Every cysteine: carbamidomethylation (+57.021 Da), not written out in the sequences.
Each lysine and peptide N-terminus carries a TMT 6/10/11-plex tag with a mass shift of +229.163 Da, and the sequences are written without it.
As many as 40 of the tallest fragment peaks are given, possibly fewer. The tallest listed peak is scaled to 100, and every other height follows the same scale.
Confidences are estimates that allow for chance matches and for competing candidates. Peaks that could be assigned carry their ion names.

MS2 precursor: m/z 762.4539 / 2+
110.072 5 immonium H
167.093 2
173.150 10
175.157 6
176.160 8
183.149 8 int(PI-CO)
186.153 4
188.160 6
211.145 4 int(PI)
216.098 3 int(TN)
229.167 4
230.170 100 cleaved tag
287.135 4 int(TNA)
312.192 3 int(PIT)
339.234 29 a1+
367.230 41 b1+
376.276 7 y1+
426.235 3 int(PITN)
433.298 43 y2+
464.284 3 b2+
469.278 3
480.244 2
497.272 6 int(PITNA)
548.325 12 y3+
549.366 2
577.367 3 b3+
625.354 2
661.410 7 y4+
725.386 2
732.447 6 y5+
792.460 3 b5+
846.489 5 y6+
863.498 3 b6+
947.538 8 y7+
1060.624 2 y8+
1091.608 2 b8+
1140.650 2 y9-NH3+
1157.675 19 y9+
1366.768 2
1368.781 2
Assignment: HPITNAIDGK (confidence 99%)
Formula: C62[13C]8H116N16[15N]2O19 | Bonds covered: 9 of 9 | Source protein: Laminin subunit alpha-2 (Lama2, Q60675) | Taxon: Mus musculus | Stretches of unproven order: none

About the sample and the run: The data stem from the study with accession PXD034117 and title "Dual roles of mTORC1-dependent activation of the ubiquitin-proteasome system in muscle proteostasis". Derived from Mus musculus. Recorded for this sample: material: skeletal muscle. The sample was digested using trypsin. Source instrument: Q Exactive HF.